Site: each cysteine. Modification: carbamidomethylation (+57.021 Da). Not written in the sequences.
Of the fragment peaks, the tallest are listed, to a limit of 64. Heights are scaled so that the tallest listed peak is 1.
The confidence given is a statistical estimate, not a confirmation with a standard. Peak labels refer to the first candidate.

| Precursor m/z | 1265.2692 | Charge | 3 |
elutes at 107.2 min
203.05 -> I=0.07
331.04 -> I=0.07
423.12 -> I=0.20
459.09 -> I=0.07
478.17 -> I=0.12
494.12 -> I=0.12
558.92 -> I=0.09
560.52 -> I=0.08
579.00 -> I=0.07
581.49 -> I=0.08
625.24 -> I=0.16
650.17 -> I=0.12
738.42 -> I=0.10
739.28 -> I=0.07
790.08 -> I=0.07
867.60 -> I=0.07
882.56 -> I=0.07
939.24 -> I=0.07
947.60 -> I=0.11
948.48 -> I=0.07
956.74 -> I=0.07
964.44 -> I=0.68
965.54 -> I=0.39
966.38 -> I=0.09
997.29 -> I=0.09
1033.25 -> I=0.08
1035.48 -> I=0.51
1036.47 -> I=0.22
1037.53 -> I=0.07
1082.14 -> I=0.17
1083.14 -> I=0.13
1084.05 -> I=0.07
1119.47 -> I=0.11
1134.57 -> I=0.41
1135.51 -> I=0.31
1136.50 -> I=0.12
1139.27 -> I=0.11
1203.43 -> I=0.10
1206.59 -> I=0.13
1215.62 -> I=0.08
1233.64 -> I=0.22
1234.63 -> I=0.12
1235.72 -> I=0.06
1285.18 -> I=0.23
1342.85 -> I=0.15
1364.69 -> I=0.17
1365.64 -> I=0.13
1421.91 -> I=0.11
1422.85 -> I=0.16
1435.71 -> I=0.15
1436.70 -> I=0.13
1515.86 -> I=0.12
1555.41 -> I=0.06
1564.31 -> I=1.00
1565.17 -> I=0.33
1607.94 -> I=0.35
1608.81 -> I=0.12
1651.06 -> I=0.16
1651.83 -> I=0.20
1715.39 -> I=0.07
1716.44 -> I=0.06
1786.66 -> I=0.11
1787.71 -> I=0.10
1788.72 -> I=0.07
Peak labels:
203.05  b2
423.12  b4
478.17  y4
494.12  b5
625.24  y5
650.17  b7-H2O
738.42  y6
867.60  y7
964.44  y8
965.54  y8 M+1
1035.48  y9
1036.47  y9 M+1
1134.57  y10
1135.51  y10 M+1
1139.27  y20++
1203.43  y21++
1206.59  b21-H2O++
1233.64  y11
1234.63  y11 M+1
1364.69  y12
1365.64  y12 M+1
1435.71  y13
1436.70  y13 M+1
1651.06  y28++
1786.66  b15
1787.71  b15 M+1
Assignment: DSYGASSPWCDYQLRPNFTIAMVVAPELFTTEK
Certainty: very high, 99%
Error: +1.4 ppm | Intensity explained: 50% | Taxon: Homo sapiens

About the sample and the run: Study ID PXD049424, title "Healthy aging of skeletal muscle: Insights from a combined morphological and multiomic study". Species: Homo sapiens. Sample conditions: material: skeletal muscle biopsy; clinical group: healthy (no neuromuscular disorder); extract: whole tissue protein lysate, tryptic digest. The proteins underwent trypsin digestion. The spectra come from Orbitrap Fusion Lumos, and fragmentation was by HCD. MS2 resolution: low (0.5 m/z tolerance).